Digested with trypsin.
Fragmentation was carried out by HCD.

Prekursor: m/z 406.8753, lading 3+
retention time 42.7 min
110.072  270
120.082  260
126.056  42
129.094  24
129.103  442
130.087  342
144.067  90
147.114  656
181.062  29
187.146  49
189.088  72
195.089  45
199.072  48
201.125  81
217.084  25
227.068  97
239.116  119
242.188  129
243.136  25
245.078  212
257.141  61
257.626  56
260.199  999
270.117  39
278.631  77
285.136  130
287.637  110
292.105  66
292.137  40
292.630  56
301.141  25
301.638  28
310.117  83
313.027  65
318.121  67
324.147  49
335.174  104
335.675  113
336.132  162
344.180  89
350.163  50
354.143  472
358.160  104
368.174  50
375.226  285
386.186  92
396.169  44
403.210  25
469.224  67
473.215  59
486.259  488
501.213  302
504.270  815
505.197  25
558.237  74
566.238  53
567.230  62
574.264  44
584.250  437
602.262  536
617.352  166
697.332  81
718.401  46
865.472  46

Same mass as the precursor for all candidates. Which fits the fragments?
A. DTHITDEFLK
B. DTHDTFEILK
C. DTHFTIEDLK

DTHFTIEDLK (C).

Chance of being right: 99%
Matched peaks: 110.072 imm(H), 120.082 imm(F), 129.103 y1-H2O, 130.087 y1-NH3, 147.114 y1, 189.088 a2, 199.072 b2-H2O, 217.084 b2, 227.068 int(ED-H2O), 239.116 int(TH), 242.188 y2-H2O, 243.136 int(IE), 245.078 int(ED), 257.141 int(HF-CO), 260.199 y2, 285.136 int(HF), 292.630 b5-H2O++, 301.638 b5++, 336.132 b3-H2O, 354.143 b3, 368.174 int(THF-H2O), 375.226 y3, 386.186 int(THF), 473.215 a4, 486.259 y4-H2O, 501.213 b4, 504.270 y4, 574.264 a5, 584.250 b5-H2O, 602.262 b5, 617.352 y5, 697.332 b6-H2O, 718.401 y6, 865.472 y7